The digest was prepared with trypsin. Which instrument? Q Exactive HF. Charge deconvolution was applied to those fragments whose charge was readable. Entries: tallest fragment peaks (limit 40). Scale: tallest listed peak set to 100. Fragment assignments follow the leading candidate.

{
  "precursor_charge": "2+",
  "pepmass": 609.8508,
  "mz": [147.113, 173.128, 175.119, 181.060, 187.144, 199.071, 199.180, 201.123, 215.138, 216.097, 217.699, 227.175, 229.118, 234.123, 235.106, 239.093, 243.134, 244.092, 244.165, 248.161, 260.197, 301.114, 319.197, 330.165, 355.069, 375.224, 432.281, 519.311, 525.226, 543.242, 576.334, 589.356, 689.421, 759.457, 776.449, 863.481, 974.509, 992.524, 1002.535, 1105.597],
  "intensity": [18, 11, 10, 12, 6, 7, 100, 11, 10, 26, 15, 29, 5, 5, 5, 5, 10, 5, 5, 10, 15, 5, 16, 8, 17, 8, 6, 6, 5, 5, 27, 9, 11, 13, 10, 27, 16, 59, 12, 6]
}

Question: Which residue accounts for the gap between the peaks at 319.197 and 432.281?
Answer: The gap equals 113.084 and corresponds to leucine or isoleucine (L/I), which has a residue mass of 113.084.

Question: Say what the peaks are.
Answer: 199.180 is a2, 992.524 is y10, 227.175 is b2, 576.334 is y6, 863.481 is y9, 147.113 is y1, 974.509 is y10-H2O, 319.197 is y3, 173.128 is internal-SL-CO, 689.421 is y7, 201.123 is internal-SL, 776.449 is y8, 248.161 is y2, 243.134 is internal-IE, 215.138 is internal-IE-CO, 330.165 is internal-IES, 519.311 is y5, 432.281 is y4

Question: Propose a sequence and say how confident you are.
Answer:
1. LIESSLGSIATK - 99%